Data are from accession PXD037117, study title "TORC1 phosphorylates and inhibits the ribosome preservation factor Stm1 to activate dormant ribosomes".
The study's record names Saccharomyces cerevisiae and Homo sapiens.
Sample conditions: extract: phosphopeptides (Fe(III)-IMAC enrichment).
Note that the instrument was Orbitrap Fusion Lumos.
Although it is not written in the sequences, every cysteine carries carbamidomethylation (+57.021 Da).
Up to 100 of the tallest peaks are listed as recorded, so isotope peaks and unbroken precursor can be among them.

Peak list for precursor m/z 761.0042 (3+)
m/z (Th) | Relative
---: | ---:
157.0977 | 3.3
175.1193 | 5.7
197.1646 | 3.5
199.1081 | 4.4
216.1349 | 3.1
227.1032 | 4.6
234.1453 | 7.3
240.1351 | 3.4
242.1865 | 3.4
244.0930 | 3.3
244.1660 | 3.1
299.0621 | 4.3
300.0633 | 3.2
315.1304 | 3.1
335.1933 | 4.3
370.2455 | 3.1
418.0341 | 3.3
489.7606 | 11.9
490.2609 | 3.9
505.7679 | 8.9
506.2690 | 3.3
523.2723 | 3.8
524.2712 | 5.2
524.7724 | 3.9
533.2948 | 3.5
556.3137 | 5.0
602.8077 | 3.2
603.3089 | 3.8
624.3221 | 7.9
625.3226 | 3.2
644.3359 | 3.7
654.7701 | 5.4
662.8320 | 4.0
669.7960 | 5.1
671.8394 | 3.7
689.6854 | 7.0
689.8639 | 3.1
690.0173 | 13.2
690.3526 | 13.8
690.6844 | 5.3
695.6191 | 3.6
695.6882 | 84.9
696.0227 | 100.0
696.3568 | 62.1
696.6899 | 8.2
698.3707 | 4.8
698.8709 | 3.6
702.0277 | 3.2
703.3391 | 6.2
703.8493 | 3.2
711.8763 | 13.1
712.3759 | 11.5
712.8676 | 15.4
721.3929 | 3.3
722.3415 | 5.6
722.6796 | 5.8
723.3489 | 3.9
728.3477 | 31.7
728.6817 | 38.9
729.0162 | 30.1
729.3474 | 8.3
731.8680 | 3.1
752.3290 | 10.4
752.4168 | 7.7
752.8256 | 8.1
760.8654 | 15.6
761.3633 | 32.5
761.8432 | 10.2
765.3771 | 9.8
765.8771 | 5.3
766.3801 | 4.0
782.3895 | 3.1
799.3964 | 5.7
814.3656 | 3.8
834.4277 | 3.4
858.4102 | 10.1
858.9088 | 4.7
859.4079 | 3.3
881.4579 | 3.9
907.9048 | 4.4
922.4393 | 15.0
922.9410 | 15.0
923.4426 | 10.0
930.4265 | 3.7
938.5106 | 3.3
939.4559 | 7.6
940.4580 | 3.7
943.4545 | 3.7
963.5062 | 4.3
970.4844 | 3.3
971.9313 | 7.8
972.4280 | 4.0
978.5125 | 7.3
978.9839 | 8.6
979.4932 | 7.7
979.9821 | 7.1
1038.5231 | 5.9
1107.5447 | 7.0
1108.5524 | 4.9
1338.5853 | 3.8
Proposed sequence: KLGAGEGGEAS[+79.9663]VS[+79.9663]PEKTSTTSK
Match probability: 99%
Mods: phosphorylation on S11 and phosphorylation on S13
Chemical formula: C87H151N25O42P2
Calculated monoisotopic mass: 2279.9924 Da
Precursor mass error: -0.7 ppm
Intensity explained: 25%
Observed mass: 2279.991 Da
Residues whose order the peaks leave open: K1-L2, G3-A4, G5-E6, G7-E9, A10-S13, S18-T19, S21-K22
Annotated peaks:
y2-H2O	216.1349
y2	234.1453
b2	242.1865
internal-GEG	244.0930
internal-GAGE	315.1304
y3	335.1933
b4	370.2455
y9++	489.7606
y9++ 13C	490.2609
y5	523.2723
y10-H3PO4++	524.2712
y10-H3PO4++ 13C	524.7724
b6	556.3137
y6	624.3221
y6 13C	625.3226
internal-PEKTST	644.3359
precursor-H3PO4+++	728.3477
precursor-H3PO4+++ 13C	728.6817
precursor-H3PO4+++ 13C2	729.0162
precursor-H3PO4+++ 13C3	729.3474
y7	752.4168
b9	799.3964
y16-H3PO4++	814.3656
y8	881.4579
b11-H3PO4	939.4559
b11-H3PO4 13C	940.4580
y9	978.5125
b12-H3PO4	1038.5231